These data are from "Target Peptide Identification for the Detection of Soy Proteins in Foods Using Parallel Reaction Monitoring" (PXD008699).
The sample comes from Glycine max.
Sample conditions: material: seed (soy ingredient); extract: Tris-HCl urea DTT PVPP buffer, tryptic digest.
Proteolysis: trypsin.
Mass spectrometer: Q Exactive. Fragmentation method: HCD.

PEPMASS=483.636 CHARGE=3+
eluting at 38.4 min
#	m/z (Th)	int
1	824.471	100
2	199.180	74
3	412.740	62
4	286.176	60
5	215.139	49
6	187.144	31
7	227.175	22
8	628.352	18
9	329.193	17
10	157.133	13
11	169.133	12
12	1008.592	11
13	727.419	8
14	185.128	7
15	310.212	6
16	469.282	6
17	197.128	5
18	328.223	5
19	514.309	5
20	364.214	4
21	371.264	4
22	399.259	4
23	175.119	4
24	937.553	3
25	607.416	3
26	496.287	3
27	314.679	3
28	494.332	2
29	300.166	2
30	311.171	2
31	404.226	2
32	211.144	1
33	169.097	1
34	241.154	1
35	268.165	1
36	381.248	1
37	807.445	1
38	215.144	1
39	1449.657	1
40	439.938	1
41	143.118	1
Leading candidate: LITLAIPVNK(cam)PGR
Assignment confidence: 90%
Modifications: carbamidomethylation on K10; Molecular formula: C66H117N19O17; Intensity explained: 98%; Bond coverage: 10 of 12; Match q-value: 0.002; Observed mass: 1447.886 Da; Order taken from the database: P11-G12
Labelled peaks:
mz,ion
157.133,internal-LA-CO
169.133,internal-PV-CO
175.119,y1
185.128,internal-LA
187.144,internal-IT-CO
197.128,internal-PV
199.180,a2
211.144,internal-IP
215.139,internal-IT
227.175,b2
268.165,internal-TLA-H2O
286.176,internal-TLA
300.166,internal-NK(cam)
310.212,b3-H2O
311.171,internal-PVN
314.679,y5^2+
328.223,b3
329.193,y3
364.214,y6^2+
381.248,internal-AIPV
399.259,internal-ITLA
404.226,y7-NH3^2+
412.740,y7^2+
469.282,y8^2+
494.332,b5-H2O
496.287,y9-NH3^2+
514.309,y4
607.416,b6-H2O
628.352,y5
727.419,y6
807.445,y7-NH3
824.471,y7
937.553,y8
1008.592,y9